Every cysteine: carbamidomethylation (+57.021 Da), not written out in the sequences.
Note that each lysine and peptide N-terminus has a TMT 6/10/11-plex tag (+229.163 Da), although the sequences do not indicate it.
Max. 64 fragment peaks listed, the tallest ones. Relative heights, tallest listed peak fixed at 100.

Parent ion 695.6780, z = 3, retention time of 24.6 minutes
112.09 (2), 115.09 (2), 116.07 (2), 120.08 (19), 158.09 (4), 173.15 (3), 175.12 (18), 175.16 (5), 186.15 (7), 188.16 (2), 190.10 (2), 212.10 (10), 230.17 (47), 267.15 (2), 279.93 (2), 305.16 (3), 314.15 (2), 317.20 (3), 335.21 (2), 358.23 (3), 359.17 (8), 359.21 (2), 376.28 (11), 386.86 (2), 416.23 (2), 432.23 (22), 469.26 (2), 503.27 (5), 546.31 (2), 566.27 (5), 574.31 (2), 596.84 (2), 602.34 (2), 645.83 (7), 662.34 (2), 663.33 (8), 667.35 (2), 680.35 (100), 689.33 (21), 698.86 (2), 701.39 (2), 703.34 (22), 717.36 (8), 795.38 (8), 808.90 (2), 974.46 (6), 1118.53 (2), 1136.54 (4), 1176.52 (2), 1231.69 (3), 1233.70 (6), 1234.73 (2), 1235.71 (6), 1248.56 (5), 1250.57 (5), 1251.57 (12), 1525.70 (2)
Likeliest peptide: SDAADKEDDPNFFR
Estimated probability: 99%
Chemical formula: C85[13C]8H139N21[15N]2O31; Share of listed intensity explained: 75%; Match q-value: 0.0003; Species: Danio rerio; Cleavage: one end was not made by the enzyme
What each peak is:
| m/z | ion |
|---|---|
| 175.12 | y1 |
| 469.26 | y3 |
| 680.35 | y5 |
| 795.38 | y6 |
| 698.86 | y9 2+ |
| 317.20 | b1 |
| 432.23 | b2 |
| 503.27 | b3 |
| 574.31 | b4 |
| 689.33 | b5 |
| 645.83 | b8 2+ |
| 703.34 | b9 2+ |
| 808.90 | b11 2+ |
| 158.09 | y1-NH3 |
| 305.16 | y2-NH3 |
| 566.27 | y4-NH3 |
| 663.33 | y5-NH3 |
| 546.31 | a4 |
| 212.10 | int(PN) |
| 359.17 | int(PNF) |
| 602.34 | int(DKE) |
| 717.36 | int(DKED) |
| 112.09 | Imm-R-NH3 |
| 120.08 | Imm-F |
| 230.17 | tag ion |

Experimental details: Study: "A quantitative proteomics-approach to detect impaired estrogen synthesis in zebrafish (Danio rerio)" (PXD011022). The sample comes from Danio rerio. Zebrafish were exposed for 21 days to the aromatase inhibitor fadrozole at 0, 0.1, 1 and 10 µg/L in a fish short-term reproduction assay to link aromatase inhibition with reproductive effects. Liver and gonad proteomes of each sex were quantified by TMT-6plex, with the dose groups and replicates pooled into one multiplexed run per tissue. Sample conditions: material: testis; time: 21 days exposure. The protease here was trypsin. The instrument in this experiment was Q Exactive.